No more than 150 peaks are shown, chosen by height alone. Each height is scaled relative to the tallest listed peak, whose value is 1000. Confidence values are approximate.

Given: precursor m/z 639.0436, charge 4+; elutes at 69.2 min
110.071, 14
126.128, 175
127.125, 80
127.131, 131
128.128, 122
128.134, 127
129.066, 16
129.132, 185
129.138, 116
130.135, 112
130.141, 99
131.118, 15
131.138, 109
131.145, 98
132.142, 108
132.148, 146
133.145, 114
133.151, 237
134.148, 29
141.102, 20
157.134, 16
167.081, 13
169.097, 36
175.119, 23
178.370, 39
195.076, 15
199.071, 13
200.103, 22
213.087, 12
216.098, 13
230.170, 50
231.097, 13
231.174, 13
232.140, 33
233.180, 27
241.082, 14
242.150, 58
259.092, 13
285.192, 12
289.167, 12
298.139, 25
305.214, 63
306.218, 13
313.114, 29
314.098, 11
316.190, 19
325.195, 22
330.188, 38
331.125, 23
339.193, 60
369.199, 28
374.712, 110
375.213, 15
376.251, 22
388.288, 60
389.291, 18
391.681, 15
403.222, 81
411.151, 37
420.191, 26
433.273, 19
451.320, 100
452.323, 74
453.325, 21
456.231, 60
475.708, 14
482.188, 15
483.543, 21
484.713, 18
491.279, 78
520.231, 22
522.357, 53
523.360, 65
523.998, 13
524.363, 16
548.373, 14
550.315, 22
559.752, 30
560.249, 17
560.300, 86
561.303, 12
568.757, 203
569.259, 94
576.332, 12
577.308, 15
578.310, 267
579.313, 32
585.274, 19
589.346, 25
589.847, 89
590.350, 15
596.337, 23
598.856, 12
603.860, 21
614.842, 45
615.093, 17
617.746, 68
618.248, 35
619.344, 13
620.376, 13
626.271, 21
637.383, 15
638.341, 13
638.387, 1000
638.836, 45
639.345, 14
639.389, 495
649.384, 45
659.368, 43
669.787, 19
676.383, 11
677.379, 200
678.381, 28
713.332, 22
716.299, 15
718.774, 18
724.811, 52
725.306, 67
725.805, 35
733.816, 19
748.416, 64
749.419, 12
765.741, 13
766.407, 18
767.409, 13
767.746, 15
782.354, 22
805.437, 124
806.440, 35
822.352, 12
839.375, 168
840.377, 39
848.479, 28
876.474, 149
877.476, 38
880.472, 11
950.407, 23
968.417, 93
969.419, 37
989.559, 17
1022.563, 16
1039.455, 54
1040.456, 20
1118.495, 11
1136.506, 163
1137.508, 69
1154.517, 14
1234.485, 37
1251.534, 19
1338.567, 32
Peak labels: 578.310 b(3), 133.151 reporter, 568.757 y(11)-H3PO4 2+, 677.379 b(4), 129.132 reporter, 126.128 reporter, 839.375 y(8)-H3PO4, 1136.506 y(11)-H3PO4, 876.474 b(7), 132.148 reporter, 127.131 reporter, 128.134 reporter, 805.437 b(6), 128.128 reporter, 129.138 reporter, 133.145 reporter, 130.135 reporter, 131.138 reporter, 132.142 reporter, 130.141 reporter, 131.145 reporter, 569.259 y(11)-H3PO4 2+ isotope, 968.417 y(9)-H3PO4, 560.300 b(3)-H2O, 127.125 reporter, 491.279 b(2), 1137.508 y(11)-H3PO4 isotope, 617.746 y(11) 2+, 748.416 b(5), 305.214 cleaved tag, 456.231 y(4), 242.150 internal IQ, 1039.455 y(10)-H3PO4, 649.384 a(4), 659.368 b(4)-H2O, 840.377 y(8)-H3PO4 isotope, 877.476 b(7) isotope, 969.419 y(9)-H3PO4 isotope, 1234.485 y(11), 169.097 internal PA, 618.248 y(11) 2+ isotope, 806.440 b(6) isotope, 232.140 y(2), 1338.567 y(13)-H3PO4, 579.313 b(3) isotope, 313.114 internal QSD-H2O, 134.148 reporter, 678.381 b(4) isotope, 848.479 a(7), 369.199 y(3), 420.191 y(8)-H3PO4 2+, 298.139 internal PAE, 331.125 internal QSD, 175.119 y(1), 550.315 a(3), 520.231 y(10)-H3PO4 2+, 200.103 internal AGA, 376.251 b(1), 782.354 y(7)-H3PO4, 713.332 y(6), 626.271 y(18) 3+, 1040.456 y(10)-H3PO4 isotope, 141.102 internal PA-CO, 585.274 y(5), 669.787 y(13)-H3PO4 2+, 733.816 y(14)-H3PO4 2+, 1251.534 y(12)-H3PO4, 484.713 y(9)-H3PO4 2+, 718.774 y(13) 2+, 989.559 b(8), 129.066 internal AG, 391.681 y(7)-H3PO4 2+, 110.071 imm(H), 306.218 cleaved tag isotope, 216.098 internal QS, 749.419 b(5) isotope, 213.087 internal DP, 561.303 b(3)-H2O isotope
Leading candidate: [+304.2071]-ADSVAGAIQSDPAEGS[+79.9663]QESHGR [0.99]
Mods: a TMTpro tag on the N-terminus and phosphorylation on S16; Elemental formula: C94[13C]7H163N30[15N]2O43P; Precursor mass error: -0.5 ppm; Explained intensity: 60%; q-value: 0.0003; Measured neutral mass: 2552.145 Da

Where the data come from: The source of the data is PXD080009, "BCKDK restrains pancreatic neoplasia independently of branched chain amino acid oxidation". organism=Mus musculus. The protein sample was treated with trypsin for digestion. Mass spectrometer Orbitrap Fusion Lumos, fragmentation HCD.